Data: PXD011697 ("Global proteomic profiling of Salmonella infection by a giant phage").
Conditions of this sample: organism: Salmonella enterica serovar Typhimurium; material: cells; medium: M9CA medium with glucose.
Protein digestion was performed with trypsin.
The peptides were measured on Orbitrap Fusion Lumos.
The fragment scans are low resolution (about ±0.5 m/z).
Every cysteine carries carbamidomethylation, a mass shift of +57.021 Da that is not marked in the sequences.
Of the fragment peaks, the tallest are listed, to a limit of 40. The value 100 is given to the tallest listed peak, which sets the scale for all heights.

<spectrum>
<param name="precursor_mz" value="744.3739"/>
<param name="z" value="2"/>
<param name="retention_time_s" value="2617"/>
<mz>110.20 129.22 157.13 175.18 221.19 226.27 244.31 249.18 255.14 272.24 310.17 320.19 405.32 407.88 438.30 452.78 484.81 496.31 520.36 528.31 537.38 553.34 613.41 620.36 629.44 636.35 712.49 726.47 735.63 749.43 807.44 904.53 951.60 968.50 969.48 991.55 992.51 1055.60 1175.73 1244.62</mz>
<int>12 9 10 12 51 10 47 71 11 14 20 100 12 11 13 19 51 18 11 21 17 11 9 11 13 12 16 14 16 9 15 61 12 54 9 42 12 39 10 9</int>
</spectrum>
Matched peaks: {"244.31": "y_2 +PK", "496.31": "y_4 +HD", "553.34": "y_5 +G", "951.60": "y_8 +VLW", "310.17": "b_3 +N[Deamidated]GH", "438.30": "b_4 +Q", "537.38": "b_5 +V", "636.35": "b_6 +V", "749.43": "b_7 +L", "1244.62": "b_11", "129.22": "y_1-H2O", "226.27": "y_2-H2O", "520.36": "b_5-NH3", "735.63": "precursor-H2O^2", "110.20": "immonium H"}
Proposed peptide: N[Deamidated]GHQVVLWGHDPK - likely or NGHEVVLWGHDPK - unlikely
Precursor neutral mass: 1486.733 Da